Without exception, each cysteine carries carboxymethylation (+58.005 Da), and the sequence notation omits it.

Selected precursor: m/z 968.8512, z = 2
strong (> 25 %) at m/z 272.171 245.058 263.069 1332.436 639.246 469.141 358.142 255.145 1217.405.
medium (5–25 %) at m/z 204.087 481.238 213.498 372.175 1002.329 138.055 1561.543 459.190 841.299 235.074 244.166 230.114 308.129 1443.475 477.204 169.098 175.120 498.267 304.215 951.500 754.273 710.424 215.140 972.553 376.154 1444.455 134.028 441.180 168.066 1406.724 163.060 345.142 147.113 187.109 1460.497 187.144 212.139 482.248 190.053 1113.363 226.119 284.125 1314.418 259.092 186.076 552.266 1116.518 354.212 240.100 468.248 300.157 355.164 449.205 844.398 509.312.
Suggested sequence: CTLTQDSQCSDGLCCK [near certain]
Formula: C72H117N19O35S4
Precursor mass error: +1.9 ppm
Share of listed intensity explained: 51%
Backbone bonds with an ion: 12 of 15
Neutral mass: 1935.688 Da
Order not fixed by the main ion series: C1-T2, S7-Q8, G12-L13
Identified fragments: 147.113 y1, 308.129 y2, 469.141 y3, 639.246 y5, 754.273 y6, 841.299 y7, 1002.329 y8, 1217.405 y10, 1332.436 y11, 1460.497 y12, 1561.543 y13, 263.069 b2, 376.154 b3, 477.204 b4, 1113.363 y9-NH3, 1314.418 y11-H2O, 1443.475 y12-NH3, 245.058 b2-H2O, 358.142 b3-H2O, 459.190 b4-H2O, 134.028 a1, 235.074 a2, 449.205 a4, 187.144 internal TL-CO, 215.140 internal TL, 230.114 internal TQ, 345.142 internal TQD

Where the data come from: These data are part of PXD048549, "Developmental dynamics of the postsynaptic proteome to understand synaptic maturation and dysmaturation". The study's record names Callithrix jacchus and Mus musculus. Postsynaptic density purified by differential and sucrose gradient centrifugation; reduction, carboxymethylation, desalting, trypsin digestion; nano-LC C18 250 min gradient on Q Exactive HF-X, positive mode, top-10 data-dependent acquisition, label-free quantification. The sample: health: normal; time: adult; extract: postsynaptic density fraction. The protease here was trypsin. Which instrument and fragmentation? Q Exactive HF-X and HCD.